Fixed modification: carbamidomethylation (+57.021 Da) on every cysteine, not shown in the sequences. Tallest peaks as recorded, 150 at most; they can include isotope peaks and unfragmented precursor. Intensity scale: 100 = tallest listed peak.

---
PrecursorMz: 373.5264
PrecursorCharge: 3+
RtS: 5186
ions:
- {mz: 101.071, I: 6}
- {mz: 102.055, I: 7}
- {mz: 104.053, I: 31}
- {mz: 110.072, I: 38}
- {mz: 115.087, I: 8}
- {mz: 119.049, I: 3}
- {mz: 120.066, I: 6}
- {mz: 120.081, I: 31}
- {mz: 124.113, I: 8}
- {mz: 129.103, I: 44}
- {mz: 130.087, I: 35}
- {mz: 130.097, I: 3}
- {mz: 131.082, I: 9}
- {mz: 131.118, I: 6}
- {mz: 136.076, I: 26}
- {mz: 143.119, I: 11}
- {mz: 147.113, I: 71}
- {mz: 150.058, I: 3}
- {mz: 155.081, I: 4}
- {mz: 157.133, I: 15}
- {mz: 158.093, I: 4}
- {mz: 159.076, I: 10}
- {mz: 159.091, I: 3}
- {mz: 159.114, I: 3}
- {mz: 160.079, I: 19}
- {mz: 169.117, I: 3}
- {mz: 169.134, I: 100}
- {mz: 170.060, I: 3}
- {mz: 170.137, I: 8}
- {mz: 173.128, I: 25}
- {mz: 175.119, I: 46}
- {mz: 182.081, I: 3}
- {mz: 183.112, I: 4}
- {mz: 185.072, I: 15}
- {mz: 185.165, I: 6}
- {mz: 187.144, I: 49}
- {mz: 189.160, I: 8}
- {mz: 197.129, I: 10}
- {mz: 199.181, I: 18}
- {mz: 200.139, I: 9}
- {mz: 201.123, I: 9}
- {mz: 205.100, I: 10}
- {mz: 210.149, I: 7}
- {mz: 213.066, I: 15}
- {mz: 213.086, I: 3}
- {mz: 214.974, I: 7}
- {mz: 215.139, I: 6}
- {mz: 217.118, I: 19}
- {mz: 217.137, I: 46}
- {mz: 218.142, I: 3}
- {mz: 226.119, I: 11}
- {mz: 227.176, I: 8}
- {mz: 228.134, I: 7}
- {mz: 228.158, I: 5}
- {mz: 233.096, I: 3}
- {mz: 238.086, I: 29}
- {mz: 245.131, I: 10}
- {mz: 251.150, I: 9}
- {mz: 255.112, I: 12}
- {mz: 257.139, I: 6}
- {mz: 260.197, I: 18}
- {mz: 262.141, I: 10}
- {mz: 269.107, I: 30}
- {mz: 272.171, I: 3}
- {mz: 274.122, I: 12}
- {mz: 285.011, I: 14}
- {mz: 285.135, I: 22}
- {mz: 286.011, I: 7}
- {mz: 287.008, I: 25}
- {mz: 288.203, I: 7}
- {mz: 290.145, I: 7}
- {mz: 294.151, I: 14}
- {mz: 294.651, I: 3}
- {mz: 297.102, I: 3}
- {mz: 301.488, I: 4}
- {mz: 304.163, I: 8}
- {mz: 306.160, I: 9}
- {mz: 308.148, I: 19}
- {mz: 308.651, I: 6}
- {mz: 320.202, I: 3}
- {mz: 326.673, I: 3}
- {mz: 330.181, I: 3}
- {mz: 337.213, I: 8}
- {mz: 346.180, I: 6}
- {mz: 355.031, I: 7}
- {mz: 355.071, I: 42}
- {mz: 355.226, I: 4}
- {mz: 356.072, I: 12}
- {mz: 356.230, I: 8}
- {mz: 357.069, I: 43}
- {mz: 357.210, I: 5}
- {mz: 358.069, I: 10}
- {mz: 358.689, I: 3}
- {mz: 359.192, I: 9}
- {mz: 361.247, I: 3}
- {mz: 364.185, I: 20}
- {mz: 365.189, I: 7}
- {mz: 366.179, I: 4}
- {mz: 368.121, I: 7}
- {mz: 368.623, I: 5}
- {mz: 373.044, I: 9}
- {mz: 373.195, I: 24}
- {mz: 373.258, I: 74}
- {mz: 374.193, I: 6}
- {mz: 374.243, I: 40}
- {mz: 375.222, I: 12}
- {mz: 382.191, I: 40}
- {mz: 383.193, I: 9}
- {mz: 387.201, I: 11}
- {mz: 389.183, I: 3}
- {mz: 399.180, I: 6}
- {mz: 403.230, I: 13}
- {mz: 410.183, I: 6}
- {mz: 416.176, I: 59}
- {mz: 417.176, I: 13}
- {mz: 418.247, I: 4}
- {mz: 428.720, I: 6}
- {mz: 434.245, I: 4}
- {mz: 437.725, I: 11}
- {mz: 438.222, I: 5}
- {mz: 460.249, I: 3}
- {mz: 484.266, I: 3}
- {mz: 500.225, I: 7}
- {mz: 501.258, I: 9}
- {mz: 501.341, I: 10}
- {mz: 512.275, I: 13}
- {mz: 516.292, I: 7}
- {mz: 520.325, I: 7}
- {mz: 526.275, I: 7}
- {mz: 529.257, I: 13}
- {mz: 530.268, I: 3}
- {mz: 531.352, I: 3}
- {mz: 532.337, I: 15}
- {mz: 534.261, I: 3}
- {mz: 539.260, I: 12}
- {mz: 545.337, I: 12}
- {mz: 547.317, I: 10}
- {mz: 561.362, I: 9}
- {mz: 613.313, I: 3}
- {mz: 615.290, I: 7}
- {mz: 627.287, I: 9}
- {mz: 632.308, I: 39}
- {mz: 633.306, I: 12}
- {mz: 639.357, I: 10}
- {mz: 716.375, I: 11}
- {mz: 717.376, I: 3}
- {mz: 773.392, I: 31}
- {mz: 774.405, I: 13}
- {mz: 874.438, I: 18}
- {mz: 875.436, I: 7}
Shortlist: {"LMTGGFHLDK": "99%"}
PTMs: none
Chemical formula: C50H79N13O14S
Intensity explained: 23%
Backbone bonds with an ion: 8 of 9
Taxon: Gallus gallus
Peptide ends: one end was not made by the enzyme
Peak identities: y1 = 147.113; a2 = 217.137; y1-H2O = 129.103; immonium H = 110.072; y1-NH3 = 130.087; immonium F = 120.081; y7 = 773.392; immonium M = 104.053; y8 = 874.438; y4 = 512.275; y3 = 375.222; y8++ = 437.725; y7++ = 387.201; y6 = 716.375; b2 = 245.131; y2 = 262.141; y8 isotope = 875.436; y8-H2O++ = 428.720; internal GGFH = 399.180; b3 = 346.180; y3-H2O = 357.210; internal HLD = 366.179; y6++ = 358.689; a2 isotope = 218.142; y6 isotope = 717.376; y5++ = 330.181

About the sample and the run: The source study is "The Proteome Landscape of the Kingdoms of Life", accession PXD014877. Sample conditions: organism: Gallus gallus; fraction: high-pH fraction 7. Cleaved with trypsin. Spectra were recorded on Q Exactive using HCD fragmentation.